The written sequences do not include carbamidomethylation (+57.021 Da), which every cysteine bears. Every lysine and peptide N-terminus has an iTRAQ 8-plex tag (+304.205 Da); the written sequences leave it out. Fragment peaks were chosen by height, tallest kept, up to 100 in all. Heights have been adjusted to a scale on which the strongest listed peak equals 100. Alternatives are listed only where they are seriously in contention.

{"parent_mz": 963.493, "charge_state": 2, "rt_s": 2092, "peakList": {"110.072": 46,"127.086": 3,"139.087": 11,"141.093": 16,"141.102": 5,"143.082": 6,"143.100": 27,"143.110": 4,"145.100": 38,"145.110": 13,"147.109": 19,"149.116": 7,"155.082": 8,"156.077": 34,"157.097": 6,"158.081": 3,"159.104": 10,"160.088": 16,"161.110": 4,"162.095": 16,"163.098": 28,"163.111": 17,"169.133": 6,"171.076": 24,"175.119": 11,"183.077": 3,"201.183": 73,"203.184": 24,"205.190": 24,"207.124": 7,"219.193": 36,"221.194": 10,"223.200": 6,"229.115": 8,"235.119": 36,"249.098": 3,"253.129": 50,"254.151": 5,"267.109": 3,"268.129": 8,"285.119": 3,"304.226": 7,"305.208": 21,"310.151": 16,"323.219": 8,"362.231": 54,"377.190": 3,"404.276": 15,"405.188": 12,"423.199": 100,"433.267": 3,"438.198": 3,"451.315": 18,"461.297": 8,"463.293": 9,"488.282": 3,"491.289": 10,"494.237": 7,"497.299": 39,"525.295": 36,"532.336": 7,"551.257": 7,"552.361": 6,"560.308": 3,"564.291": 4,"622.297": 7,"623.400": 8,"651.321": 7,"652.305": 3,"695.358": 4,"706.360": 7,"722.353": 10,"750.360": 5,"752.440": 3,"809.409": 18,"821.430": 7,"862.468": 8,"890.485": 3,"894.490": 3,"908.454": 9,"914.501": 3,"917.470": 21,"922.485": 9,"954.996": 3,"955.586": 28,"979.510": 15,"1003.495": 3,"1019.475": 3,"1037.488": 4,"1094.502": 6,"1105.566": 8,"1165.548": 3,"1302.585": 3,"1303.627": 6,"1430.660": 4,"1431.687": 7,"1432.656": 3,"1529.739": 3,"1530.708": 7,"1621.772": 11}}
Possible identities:
- WCAVSEHEATK | 90%
Mods: only the fixed ones; Formula: C70[13C]14H132N22[15N]2O25S; Share of listed intensity explained: 13%; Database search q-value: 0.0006; Protein: Serotransferrin (TF, P02787); Residues: 27-37; Protein's organism: Homo sapiens
Marked peaks:
m/z 110.072: imm(H)
m/z 305.208: intact tag
m/z 451.315: y1
m/z 463.293: a1
m/z 491.289: b1
m/z 552.361: y2
m/z 623.400: y3
m/z 651.321: b2
m/z 652.305: b8 2+
m/z 722.353: b3
m/z 752.440: y4
m/z 821.430: b4
m/z 908.454: b5
m/z 954.996: prec-NH3 2+
m/z 1019.475: b6-H2O
m/z 1037.488: b6
m/z 1105.566: y7

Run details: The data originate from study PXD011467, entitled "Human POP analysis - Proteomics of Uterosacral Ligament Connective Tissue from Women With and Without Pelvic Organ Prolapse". The sample is from Homo sapiens. Recorded for this sample: material: uterosacral ligament connective tissue. The sample was digested using trypsin. Run on Q Exactive.